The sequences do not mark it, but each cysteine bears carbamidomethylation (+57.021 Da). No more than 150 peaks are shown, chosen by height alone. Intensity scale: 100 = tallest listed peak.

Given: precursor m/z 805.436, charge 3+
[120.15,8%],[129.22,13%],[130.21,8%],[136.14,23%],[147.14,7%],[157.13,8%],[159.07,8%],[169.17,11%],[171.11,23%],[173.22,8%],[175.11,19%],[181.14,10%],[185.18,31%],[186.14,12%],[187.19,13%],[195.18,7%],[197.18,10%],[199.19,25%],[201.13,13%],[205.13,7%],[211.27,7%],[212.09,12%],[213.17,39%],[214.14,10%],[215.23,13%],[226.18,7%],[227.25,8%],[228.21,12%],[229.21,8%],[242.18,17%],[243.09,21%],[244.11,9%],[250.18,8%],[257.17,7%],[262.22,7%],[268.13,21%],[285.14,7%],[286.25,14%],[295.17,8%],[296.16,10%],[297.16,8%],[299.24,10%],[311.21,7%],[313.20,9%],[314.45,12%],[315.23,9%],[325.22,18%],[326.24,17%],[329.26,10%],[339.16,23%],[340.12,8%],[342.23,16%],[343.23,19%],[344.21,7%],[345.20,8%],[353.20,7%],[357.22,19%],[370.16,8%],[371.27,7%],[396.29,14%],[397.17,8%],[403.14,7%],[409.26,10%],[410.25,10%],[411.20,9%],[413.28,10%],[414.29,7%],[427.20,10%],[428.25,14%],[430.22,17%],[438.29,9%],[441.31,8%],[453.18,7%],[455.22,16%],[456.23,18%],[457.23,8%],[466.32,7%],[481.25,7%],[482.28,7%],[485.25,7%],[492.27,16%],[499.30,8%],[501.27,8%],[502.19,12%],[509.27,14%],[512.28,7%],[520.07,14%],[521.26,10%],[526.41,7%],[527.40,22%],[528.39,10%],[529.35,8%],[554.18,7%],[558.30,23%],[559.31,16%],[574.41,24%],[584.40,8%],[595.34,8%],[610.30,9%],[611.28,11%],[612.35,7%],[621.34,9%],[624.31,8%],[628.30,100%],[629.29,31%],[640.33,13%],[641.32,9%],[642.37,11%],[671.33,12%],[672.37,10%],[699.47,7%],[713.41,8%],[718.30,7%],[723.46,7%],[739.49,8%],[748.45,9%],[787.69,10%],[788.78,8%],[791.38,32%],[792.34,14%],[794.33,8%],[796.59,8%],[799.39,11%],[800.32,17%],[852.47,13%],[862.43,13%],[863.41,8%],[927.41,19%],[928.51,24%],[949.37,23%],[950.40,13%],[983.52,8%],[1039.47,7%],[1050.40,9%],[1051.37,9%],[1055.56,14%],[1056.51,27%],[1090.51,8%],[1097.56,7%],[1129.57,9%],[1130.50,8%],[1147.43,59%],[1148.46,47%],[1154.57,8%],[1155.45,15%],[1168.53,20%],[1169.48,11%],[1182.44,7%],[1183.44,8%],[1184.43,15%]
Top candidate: AGITLALTELNAVPTSAYPTPASR (99%)
Molecular formula: C107H176N28O35 | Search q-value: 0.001 | Neutral mass: 2413.286 Da | Order not shown by the fragments: A1-I3, T8-L10, P19-T20, P21-A22
Ion assignments:
136.14 imm. Y
175.11 y_1
242.18 b_3
262.22 y_2
343.23 b_4
430.22 y_4
438.29 b_5-H2O
456.23 b_5
509.27 b_6-H2O
527.40 b_6
528.39 b_6 13C
628.30 y_6
629.29 y_6 13C
640.33 b_7
723.46 b_8-H2O
791.38 y_7
792.34 y_7 13C
852.47 b_9-H2O
862.43 y_8
863.41 y_8 13C
949.37 y_9
950.40 y_9 13C
983.52 b_10
1050.40 y_10
1097.56 b_11
1147.43 y_11
1148.46 y_11 13C
1168.53 b_12
1169.48 b_12 13C

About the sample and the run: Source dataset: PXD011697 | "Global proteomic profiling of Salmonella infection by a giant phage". The sample is from Salmonella phage SPN3US. Experimental condition: material: cells; medium: M9CA medium with glucose. Digestion enzyme: trypsin. Instrument used: Orbitrap Fusion Lumos. Fragment tolerance: 0.5 m/z.